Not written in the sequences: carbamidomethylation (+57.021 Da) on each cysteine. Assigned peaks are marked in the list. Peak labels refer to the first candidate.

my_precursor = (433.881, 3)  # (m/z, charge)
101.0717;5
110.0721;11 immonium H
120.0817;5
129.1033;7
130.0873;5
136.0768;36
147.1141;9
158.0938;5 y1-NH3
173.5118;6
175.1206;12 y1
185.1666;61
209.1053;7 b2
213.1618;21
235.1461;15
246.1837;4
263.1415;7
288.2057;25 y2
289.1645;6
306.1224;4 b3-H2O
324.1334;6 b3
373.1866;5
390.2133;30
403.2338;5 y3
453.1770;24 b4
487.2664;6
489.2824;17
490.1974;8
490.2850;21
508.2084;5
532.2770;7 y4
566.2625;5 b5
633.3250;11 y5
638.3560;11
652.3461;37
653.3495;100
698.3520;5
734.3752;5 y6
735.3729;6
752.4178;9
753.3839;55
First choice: HADEITTEDLR
Reliability: 99%
Other candidates: none
PTMs: none
Monoisotopic mass: 1298.6103 Da
Backbone bonds with an ion: 9 of 10
From protein: S-adenosylmethionine synthase 1 (SAM1, P10659)
Protein positions: 196-206
Protein's organism: Saccharomyces cerevisiae
Termini: one end was not made by the enzyme
Stretches of unproven order: H1-A2

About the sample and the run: Sample organism: Saccharomyces cerevisiae. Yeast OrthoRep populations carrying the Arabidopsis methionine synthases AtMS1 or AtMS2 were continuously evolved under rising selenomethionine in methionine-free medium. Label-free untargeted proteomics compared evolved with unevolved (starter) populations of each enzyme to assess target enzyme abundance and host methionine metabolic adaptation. Digestion was done with trypsin. MS2 fragmentation method: HCD.